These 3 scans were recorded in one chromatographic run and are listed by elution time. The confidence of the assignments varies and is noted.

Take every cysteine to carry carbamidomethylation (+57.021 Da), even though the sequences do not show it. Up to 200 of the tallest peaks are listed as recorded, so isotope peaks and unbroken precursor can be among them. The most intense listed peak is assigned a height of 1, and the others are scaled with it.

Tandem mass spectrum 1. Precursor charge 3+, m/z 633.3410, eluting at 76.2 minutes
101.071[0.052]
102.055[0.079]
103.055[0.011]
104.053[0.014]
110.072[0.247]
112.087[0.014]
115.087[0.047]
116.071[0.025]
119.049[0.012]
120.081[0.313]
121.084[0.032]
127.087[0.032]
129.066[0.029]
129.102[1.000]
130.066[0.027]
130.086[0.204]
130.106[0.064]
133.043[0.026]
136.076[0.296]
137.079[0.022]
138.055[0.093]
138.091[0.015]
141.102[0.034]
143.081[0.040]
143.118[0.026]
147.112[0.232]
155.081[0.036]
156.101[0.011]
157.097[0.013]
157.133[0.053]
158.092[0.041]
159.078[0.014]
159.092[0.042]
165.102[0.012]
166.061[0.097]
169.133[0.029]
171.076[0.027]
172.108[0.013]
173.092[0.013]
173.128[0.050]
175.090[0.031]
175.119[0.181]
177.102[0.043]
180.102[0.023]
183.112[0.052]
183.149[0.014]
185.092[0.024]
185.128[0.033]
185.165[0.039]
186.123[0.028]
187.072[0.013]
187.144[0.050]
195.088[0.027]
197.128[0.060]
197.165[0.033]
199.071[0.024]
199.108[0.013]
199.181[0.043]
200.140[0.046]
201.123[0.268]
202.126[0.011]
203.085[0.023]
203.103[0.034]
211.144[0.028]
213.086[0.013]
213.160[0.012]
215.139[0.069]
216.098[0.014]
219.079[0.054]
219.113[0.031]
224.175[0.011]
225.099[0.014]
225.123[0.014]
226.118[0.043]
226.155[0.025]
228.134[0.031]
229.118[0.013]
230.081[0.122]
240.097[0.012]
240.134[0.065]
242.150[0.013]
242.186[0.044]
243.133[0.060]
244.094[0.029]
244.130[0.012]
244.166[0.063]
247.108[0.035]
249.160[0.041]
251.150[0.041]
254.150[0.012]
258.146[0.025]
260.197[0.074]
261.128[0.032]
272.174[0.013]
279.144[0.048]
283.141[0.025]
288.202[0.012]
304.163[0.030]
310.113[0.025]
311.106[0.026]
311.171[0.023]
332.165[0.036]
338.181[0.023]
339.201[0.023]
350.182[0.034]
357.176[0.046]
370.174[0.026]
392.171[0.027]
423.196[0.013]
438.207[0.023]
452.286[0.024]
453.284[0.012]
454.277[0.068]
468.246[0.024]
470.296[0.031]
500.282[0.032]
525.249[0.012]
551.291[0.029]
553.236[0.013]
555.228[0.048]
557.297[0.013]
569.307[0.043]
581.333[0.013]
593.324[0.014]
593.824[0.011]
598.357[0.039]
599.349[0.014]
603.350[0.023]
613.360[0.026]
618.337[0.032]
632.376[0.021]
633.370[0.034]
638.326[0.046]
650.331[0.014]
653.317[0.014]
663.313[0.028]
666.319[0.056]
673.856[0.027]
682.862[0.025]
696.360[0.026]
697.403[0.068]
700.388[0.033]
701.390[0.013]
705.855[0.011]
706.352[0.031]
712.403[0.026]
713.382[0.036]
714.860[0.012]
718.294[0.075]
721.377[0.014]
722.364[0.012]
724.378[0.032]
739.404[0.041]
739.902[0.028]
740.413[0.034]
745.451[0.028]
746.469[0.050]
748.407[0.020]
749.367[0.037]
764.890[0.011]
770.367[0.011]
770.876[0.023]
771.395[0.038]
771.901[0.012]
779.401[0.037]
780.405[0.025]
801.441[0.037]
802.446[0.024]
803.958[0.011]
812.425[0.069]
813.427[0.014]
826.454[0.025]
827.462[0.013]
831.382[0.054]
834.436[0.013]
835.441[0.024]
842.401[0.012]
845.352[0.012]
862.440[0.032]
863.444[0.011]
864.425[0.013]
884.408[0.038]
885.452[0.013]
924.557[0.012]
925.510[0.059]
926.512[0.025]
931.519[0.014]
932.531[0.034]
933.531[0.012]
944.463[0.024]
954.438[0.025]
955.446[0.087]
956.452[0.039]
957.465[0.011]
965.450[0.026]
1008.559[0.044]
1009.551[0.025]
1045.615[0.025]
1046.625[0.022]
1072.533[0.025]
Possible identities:
* DIKLENLM[+15.9949]LDKDGHIK, 0.50
* DLKLENLM[+15.9949]LDKDGHIK, 0.50
Measured neutral mass: 1897.001 Da
Peaks accounted for for the first candidate: 102.055 Imm-E, 104.053 Imm-M, 110.072 Imm-H, 129.102 y1-18, 130.086 y1-17, 130.106 y1-18 iso1, 147.112 y1, 201.123 a2, 202.126 a2 iso1, 229.118 b2, 242.186 y2-18, 260.197 y2, 310.113 internal-DGH, 339.201 b3-18, 357.176 internal-LEN, 423.196 internal-DGHI, 438.207 internal-KDGH, 452.286 b4-18, 454.277 y4, 470.296 b4, 551.291 y5-18, 569.307 y5, 581.333 b5-18, 593.324 y10^2, 593.824 y10^2 iso1, 682.862 y12-64^2, 696.360 b6-17, 697.403 y6, 705.855 y12-18^2, 706.352 y12-17^2, 713.382 b6, 714.860 y12^2, 812.425 y7, 813.427 y7 iso1, 925.510 y8, 926.512 y8 iso1
Probable second peptide in the scan: QQGKEVGETLLYYGCR, 3+, precursor 634.31. Ions: 175.119 y1, 392.171 y3, 718.294 y5, 831.382 y6, 944.463 y7, 957.465 b9

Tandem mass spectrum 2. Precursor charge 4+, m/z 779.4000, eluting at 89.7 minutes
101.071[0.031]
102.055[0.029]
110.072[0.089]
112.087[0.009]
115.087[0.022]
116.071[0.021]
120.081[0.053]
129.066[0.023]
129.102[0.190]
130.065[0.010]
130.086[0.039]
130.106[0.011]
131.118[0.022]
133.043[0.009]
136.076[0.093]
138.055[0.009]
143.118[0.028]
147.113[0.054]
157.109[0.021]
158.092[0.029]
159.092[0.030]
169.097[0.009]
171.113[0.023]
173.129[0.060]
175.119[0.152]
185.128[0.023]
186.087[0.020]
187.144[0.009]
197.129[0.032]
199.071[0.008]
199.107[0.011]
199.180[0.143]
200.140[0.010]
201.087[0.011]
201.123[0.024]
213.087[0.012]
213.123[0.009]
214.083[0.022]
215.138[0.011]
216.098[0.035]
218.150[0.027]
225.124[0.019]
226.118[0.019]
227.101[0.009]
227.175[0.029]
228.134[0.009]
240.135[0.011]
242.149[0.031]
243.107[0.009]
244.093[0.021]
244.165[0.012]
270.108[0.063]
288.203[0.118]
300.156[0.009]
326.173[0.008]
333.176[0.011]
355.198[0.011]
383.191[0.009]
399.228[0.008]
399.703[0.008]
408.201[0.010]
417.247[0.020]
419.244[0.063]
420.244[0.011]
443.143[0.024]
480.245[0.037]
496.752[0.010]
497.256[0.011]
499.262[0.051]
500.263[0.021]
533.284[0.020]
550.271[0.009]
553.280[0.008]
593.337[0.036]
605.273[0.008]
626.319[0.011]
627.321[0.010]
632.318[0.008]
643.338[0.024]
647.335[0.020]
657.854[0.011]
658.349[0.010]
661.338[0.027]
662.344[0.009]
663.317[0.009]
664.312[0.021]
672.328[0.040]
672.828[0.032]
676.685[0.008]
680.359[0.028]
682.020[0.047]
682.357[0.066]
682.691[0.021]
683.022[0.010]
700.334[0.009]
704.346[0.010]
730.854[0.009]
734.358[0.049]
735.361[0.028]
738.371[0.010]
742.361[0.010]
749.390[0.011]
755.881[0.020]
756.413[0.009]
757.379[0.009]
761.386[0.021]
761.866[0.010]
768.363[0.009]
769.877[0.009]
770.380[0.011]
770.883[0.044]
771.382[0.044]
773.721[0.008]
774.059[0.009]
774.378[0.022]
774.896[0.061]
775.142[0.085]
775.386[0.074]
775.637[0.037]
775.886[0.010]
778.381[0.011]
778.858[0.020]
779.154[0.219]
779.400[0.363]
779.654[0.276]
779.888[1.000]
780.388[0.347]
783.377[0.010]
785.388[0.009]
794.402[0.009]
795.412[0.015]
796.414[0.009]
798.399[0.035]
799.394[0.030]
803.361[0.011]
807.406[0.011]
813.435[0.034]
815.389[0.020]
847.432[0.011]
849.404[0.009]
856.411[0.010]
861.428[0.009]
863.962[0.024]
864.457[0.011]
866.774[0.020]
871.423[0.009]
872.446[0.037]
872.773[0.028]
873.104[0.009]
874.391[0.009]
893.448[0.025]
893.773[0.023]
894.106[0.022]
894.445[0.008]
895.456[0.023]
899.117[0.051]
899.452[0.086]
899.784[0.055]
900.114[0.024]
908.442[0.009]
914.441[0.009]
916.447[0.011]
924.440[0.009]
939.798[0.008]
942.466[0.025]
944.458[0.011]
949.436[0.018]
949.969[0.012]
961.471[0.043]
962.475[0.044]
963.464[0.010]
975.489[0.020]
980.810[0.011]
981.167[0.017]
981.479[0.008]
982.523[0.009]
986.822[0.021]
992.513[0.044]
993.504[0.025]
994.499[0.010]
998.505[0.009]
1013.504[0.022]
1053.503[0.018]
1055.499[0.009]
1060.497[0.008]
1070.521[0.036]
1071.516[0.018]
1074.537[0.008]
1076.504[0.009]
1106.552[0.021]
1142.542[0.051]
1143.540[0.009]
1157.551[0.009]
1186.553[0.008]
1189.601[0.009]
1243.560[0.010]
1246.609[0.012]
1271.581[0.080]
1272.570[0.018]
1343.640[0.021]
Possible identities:
* RQVDQLTNDKARVEVERDNLAEDIMR with an M+1 precursor, 0.60
Measured neutral mass: 3113.571 Da (M+1 peak)
Peaks accounted for: 101.071 Imm-Q, 102.055 Imm-E, 112.087 Imm-R-17, 157.109 y1-18, 158.092 y1-17, 175.119 y1, 419.244 y3, 420.244 y3 iso1, 499.262 b4, 500.263 b4 iso1, 626.319 b11-18^2, 663.317 y5, 672.328 y11-18^2, 672.828 y11-18^2 iso1, 682.020 y17^3, 682.357 y17^3 iso1, 682.691 y17^3 iso2, 683.022 y17^3 iso3, 730.854 y12^2, 774.896 precursor-17^4, 775.142 precursor-17^4 iso1, 775.386 precursor-17^4 iso2, 775.637 precursor-17^4 iso3, 847.432 y7, 872.446 y22^3, 872.773 y22^3 iso1, 873.104 y22^3 iso2, 899.117 b23^3, 899.452 b23^3 iso1, 899.784 b23^3 iso2, 900.114 b23^3 iso3, 944.458 y8-17, 949.969 y16-17^2, 961.471 y8, 962.475 y8 iso1, 1053.503 b9-17, 1070.521 b9, 1071.516 b9 iso1, 1076.504 y9, 1343.640 y11-18

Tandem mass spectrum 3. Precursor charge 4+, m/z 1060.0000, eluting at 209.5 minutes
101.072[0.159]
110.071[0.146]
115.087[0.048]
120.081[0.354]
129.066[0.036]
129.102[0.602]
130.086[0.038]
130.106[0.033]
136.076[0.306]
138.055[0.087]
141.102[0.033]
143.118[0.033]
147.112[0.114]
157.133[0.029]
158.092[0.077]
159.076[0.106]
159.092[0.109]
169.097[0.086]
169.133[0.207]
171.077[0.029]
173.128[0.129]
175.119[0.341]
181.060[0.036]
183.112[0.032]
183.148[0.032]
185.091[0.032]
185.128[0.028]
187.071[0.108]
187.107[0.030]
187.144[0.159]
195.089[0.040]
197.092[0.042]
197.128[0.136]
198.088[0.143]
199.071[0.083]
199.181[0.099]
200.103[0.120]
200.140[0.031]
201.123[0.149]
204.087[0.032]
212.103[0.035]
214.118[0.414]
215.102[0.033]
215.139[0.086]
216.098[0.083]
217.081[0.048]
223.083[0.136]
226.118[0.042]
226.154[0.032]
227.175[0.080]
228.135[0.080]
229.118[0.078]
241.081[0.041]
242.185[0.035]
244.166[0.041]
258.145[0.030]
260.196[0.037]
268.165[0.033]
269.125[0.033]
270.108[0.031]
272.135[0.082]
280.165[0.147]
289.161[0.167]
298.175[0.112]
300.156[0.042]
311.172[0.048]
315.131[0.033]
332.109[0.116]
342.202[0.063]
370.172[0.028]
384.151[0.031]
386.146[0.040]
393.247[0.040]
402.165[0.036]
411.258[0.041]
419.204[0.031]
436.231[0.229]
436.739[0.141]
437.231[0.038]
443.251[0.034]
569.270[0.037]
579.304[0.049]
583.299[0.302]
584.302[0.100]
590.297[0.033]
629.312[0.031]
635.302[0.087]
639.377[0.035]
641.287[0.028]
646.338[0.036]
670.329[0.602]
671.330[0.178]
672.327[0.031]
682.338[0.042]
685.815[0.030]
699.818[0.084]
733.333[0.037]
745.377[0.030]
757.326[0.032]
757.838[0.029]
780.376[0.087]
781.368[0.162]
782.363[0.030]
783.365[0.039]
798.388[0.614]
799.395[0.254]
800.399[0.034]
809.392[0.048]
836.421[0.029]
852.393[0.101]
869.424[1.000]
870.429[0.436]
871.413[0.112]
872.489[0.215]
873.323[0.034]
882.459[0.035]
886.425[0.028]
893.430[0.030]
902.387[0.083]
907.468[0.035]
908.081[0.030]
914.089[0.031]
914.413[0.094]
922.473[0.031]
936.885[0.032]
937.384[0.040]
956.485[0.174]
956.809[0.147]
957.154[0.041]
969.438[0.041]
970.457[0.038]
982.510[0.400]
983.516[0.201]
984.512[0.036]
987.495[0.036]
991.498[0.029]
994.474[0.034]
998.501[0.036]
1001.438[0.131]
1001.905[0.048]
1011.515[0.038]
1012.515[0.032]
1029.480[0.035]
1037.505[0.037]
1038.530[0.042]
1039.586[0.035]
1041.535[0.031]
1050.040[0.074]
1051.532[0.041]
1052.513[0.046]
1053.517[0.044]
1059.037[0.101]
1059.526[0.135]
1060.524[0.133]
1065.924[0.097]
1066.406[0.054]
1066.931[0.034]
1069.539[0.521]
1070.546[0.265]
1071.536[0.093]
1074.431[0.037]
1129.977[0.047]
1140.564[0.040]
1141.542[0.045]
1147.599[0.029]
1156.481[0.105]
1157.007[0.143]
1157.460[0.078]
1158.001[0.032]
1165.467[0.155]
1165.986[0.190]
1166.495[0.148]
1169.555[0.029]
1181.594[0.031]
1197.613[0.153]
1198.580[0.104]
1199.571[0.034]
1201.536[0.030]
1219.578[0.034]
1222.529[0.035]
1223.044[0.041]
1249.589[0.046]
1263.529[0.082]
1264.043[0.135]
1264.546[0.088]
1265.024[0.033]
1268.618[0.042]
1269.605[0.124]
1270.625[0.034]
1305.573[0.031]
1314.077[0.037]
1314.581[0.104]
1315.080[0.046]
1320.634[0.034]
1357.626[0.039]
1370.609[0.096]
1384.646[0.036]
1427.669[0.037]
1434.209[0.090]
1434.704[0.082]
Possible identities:
* KLPREEEEEEEDDDEEEKAPVTLLDAQSLAQSFFNR with an M+1 precursor, 0.90
Modified residues: none
Share of listed intensity explained: 57%
Cleavages seen: 23 of 35
From protein: Protein phosphatase 1F (PPM1F, P49593)
Measured neutral mass: 4235.971 Da (M+1 peak)
Peaks accounted for: 101.072 Imm-Q, 120.081 Imm-F, 141.102 internal-AP-28, 157.133 internal-LA-28, 158.092 y1-17, 159.076 internal-DA-28, 169.097 internal-AP, 169.133 internal-PV-28, 173.128 internal-VT-28, 175.119 y1, 183.112 internal-VT-18, 185.128 internal-LA, 187.071 internal-DA, 187.144 internal-TL-28, 197.128 internal-PV, 198.088 internal-QS-18, 199.181 internal-LL-28, 200.103 internal-AQ, 200.140 internal-KA, 201.123 internal-VT, 215.139 internal-TL, 216.098 internal-QS, 227.175 internal-LL, 229.118 internal-LD, 242.185 b2, 258.145 internal-EK, 268.165 internal-APV, 272.135 y2-17, 280.165 internal-PVT-18, 289.161 y2, 298.175 internal-PVT, 300.156 internal-LDA, 315.131 internal-DAQ, 342.202 internal-LLD, 411.258 internal-PVTL, 419.204 y3-17, 436.231 y3, 437.231 y3 iso1, 443.251 internal-TLLD, 583.299 y4, 584.302 y4 iso1, 590.297 y10-18^2, 635.302 b10^2, 641.287 internal-PREEE, 670.329 y5, 671.330 y5 iso1, 672.327 y5 iso2, 699.818 b11^2, 757.326 b12^2, 780.376 y6-18, 781.368 y6-17, 798.388 y6, 799.395 y6 iso1, 800.399 y6 iso2, 852.393 y7-17, 869.424 y7, 870.429 y7 iso1, 882.459 b7, 914.089 b23^3, 936.885 b15^2, 937.384 b15^2 iso1, 982.510 y8, 983.516 a8, 984.512 a8 iso1, 994.474 b8-17, 1011.515 b8, 1012.515 b8 iso1, 1051.532 y9-18, 1052.513 y9-17, 1053.517 y9-17 iso1, 1065.924 b17^2, 1069.539 y9, 1070.546 y9 iso1, 1129.977 b18^2, 1140.564 b9, 1156.481 b19-18^2, 1197.613 y10, 1268.618 y11, 1269.605 b10, 1305.573 b22-17^2, 1314.077 b22^2, 1314.581 b22^2 iso1, 1315.080 b22^2 iso2, 1370.609 b23^2

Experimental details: The sample derives from Homo sapiens. Conditions of this sample: material: primary fibroblasts; treatment: interleukin 1-beta; extract: cytoplasmic fraction; method: Q Exactive, data-dependent, label-free. Digested with trypsin. Fragmentation: HCD.